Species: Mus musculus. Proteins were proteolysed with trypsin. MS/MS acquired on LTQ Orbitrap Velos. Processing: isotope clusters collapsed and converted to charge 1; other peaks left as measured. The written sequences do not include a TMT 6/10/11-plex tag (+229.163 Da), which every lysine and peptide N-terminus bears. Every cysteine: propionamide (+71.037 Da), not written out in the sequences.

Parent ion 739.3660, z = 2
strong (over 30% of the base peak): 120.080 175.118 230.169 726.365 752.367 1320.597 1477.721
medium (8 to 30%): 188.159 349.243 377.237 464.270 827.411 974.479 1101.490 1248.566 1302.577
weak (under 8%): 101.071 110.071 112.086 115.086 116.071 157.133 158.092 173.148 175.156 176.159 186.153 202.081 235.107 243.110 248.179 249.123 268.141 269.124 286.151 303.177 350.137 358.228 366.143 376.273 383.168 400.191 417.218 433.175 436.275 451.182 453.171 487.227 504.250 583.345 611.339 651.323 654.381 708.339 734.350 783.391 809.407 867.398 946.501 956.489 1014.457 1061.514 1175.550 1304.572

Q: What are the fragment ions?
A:
- 101.071: immonium Q
- 112.086: immonium R-NH3
- 120.080: immonium F
- 158.092: y1-NH3
- 175.118: y1
- 202.081: int SN
- 230.169: cleaved tag
- 235.107: int SF
- 243.110: int NQ
- 249.123: int TF
- 286.151: y2-NH3
- 303.177: y2
- 349.243: a1
- 377.237: b1
- 400.191: y3-NH3
- 417.218: y3
- 436.275: a2
- 451.182: int SFDT
- 464.270: b2
- 487.227: y4-NH3
- 504.250: y4
- 583.345: a3
- 611.339: b3
- 651.323: y5
- 726.365: b4
- 734.350: y6-H2O
- 752.367: y6
- 809.407: b5-H2O
- 827.411: b5
- 867.398: y7
- 974.479: b6
- 1014.457: y8
- 1061.514: b7
- 1101.490: y9
- 1175.550: b8
- 1477.721: p

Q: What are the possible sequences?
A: FSFDTFSNQR (0.99)

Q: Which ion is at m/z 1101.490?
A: The ion at m/z 1101.490 is y9, corresponding to the last 9 residues (SFDTFSNQR), charge 1+.

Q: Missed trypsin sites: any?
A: None present.

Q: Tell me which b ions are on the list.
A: b1, b2, b3, b4, b5, b6, b7 and b8.